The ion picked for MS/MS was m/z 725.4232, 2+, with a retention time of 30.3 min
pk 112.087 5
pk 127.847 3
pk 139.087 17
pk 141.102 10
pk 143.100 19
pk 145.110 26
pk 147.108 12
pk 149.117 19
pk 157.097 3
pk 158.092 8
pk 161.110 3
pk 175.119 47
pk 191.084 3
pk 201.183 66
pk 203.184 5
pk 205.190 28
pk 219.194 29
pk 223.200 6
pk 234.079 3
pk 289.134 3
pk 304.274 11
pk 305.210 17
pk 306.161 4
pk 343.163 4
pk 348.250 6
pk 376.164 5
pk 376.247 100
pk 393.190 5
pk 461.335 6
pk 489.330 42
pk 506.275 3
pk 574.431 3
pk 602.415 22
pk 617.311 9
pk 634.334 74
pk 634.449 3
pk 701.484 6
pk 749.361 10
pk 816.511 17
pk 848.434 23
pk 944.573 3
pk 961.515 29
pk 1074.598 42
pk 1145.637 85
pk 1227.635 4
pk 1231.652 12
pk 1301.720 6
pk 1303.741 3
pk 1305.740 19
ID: [+304.2054]-ALIVDQLSMR
Est. probability: 99%
Modified residues: an iTRAQ 8-plex tag on the N-terminus
Precursor mass error: -0.6 ppm
Intensity explained: 55%
Peak identities:
* 175.119 = y1
* 306.161 = y2
* 393.190 = y3
* 506.275 = y4
* 634.334 = y5
* 749.361 = y6
* 848.434 = y7
* 961.515 = y8
* 1074.598 = y9
* 376.247 = b1
* 489.330 = b2
* 602.415 = b3
* 701.484 = b4
* 816.511 = b5
* 944.573 = b6
* 158.092 = y1-NH3
* 289.134 = y2-NH3
* 376.164 = y3-NH3
* 617.311 = y5-NH3
* 348.250 = a1
* 461.335 = a2
* 343.163 = int VDQ
* 112.087 = imm(R-NH3)
* 305.210 = whole tag

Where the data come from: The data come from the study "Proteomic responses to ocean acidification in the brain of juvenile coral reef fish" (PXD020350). Sample: Acanthochromis polyacanthus. Recorded for this sample: material: whole brain; time: juvenile, 5 weeks old; extract: protein, tryptic peptides, SCX fractionated; mixed channels: control and elevated CO2 (short-term, long-term, inter-generational) for sensitive and tolerant parental phenotypes. Peptides were produced with trypsin as the protease. Instrument | Q Exactive HF.